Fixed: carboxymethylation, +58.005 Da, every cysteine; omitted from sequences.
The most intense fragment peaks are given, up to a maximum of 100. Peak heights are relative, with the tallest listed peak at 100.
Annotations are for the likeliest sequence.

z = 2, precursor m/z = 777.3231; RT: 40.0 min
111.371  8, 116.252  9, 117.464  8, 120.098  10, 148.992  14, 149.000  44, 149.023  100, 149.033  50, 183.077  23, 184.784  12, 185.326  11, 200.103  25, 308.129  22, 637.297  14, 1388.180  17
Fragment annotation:
183.077: b2-NH3
200.103: b2
308.129: y2
637.297: y5
Interpretation: AQGTDNSDQSEICK
Conf.: 0.60
Competing matches: anything else - 0.40
Observed mass: 1552.632 Da

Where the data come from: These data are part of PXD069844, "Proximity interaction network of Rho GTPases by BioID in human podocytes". Sample: Homo sapiens. Sample conditions: material: immortalized podocytes, streptavidin pulldown; treatment: BioID bait Cdc42; genotype: wild type. Digested with trypsin. Mass spectrometer used: Orbitrap Fusion.